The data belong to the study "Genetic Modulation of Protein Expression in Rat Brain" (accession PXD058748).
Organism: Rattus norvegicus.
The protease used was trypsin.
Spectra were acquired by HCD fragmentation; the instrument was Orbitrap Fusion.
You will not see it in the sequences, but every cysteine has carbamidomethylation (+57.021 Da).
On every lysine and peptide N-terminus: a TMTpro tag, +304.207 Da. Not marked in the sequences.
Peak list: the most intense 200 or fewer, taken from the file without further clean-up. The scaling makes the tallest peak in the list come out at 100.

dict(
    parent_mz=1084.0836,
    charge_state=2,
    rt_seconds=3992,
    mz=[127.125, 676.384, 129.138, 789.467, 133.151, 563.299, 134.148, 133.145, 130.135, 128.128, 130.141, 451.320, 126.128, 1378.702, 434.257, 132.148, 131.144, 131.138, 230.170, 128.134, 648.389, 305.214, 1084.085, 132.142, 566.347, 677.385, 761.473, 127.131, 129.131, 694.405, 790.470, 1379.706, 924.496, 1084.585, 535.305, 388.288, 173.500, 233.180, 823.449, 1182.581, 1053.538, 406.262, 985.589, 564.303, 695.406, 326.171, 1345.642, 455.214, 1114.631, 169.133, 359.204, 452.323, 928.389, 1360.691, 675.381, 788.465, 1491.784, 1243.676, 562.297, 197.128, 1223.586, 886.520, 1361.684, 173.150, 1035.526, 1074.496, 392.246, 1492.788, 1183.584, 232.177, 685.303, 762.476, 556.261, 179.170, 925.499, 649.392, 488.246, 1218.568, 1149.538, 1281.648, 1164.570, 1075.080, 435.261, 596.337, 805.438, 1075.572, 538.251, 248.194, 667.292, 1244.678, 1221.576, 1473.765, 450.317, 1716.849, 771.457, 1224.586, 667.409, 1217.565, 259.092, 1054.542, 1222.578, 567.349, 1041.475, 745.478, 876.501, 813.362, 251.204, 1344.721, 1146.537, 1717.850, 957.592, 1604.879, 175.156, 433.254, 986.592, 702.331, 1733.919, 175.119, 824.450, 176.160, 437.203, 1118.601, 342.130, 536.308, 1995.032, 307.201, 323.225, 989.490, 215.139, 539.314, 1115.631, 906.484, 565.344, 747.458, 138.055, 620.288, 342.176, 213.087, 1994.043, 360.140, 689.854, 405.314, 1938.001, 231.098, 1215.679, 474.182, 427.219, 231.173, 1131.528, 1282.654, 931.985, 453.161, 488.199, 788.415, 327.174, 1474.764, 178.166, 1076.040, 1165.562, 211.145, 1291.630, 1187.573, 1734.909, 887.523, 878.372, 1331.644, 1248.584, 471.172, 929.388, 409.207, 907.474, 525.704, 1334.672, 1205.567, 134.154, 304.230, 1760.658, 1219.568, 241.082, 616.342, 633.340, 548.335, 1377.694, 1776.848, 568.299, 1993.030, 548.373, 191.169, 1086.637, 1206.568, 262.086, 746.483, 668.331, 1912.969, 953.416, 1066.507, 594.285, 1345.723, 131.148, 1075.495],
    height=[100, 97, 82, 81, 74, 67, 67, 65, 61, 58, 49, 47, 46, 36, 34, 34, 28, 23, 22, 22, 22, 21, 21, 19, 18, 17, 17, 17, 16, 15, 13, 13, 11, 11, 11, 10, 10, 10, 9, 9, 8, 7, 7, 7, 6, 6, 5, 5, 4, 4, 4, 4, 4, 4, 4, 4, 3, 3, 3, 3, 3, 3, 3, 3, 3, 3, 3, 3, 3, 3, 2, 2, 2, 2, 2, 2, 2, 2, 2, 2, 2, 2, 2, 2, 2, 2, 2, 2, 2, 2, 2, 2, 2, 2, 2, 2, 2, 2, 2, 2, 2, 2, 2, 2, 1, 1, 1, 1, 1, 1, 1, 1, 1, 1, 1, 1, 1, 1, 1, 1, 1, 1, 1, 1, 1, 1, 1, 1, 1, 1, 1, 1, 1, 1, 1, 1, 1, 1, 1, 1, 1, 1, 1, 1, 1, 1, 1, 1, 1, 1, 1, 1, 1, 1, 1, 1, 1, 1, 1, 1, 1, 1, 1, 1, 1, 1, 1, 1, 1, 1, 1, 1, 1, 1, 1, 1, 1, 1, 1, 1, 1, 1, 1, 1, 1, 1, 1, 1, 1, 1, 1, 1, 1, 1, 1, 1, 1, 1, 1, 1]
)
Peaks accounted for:
y(1): 451.320
y(2): 566.347
y(3): 694.405
y(4): 823.449
y(5): 924.496
y(6): 1053.538
y(7): 1182.581
y(8): 1281.648
y(9): 1378.702
y(9)^2+: 689.854
y(10): 1491.784
y(11): 1604.879
y(12): 1733.919
b(1): 434.257
b(2): 563.299
b(3): 676.384
b(4): 789.467
b(5): 886.520
b(6): 985.589
b(7): 1114.631
b(8): 1243.676
b(9): 1344.721
b(10): 1473.765
b(12): 1716.849
y(2)-H2O: 548.335
y(4)-H2O: 805.438
y(5)-H2O: 906.484
y(5)-NH3: 907.474
y(6)-H2O: 1035.526
y(7)-H2O: 1164.570
y(9)-H2O: 1360.691
b(4)-H2O: 771.457
a(1): 406.262
a(2): 535.305
a(3): 648.389
a(4): 761.473
a(6): 957.592
a(7): 1086.637
a(8): 1215.679
precursor-H2O^2+: 1075.080
precursor^2+: 1084.085
internal PV-CO: 169.133
internal PV: 197.128
internal LP: 211.145
internal ET-H2O: 213.087
internal ET: 231.098
internal EE-H2O: 241.082
internal EE: 259.092
internal PVE: 326.171
internal EET-H2O: 342.130
internal EET: 360.140
internal PVEE: 455.214
internal TEQD: 474.182
internal ETEQ: 488.199
internal PVEET: 556.261
internal PVEETE: 685.303
whole tag: 305.214
reporter: 126.128
reporter: 127.125
reporter: 127.131
reporter: 128.128
reporter: 128.134
reporter: 129.131
reporter: 129.138
reporter: 130.135
reporter: 130.141
reporter: 131.138
reporter: 131.144
reporter: 131.148
reporter: 132.142
reporter: 132.148
reporter: 133.145
reporter: 133.151
reporter: 134.148
reporter: 134.154
internal PVE isotope: 327.174
b(1) isotope: 435.261
y(1) isotope: 452.323
a(2) isotope: 536.308
b(2) isotope: 564.303
y(2) isotope: 567.349
a(3) isotope: 649.392
b(3) isotope: 677.385
y(3) isotope: 695.406
a(4) isotope: 762.476
b(4) isotope: 790.470
y(4) isotope: 824.450
b(5) isotope: 887.523
y(5) isotope: 925.499
b(6) isotope: 986.592
y(6) isotope: 1054.542
precursor-H2O^2+ isotope: 1075.572
precursor^2+ isotope: 1084.585
b(7) isotope: 1115.631
y(7) isotope: 1183.584
b(8) isotope: 1244.678
y(8) isotope: 1282.654
b(9) isotope: 1345.723
y(9)-H2O isotope: 1361.684
y(9) isotope: 1379.706
b(10) isotope: 1474.764
y(10) isotope: 1492.788
b(12) isotope: 1717.850
y(12) isotope: 1734.909
Top hit: EELLPVEETEQDK, probability 99%
Modifications: only the fixed ones; Formula: C82[13C]14H157N17[15N]4O34; Calculated monoisotopic mass: 2166.1553 Da; Error: -1.2 ppm; Explained intensity: 89%; Bonds covered: 12 of 12; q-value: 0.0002; Species: Rattus norvegicus; Order not fixed by the main ion series: none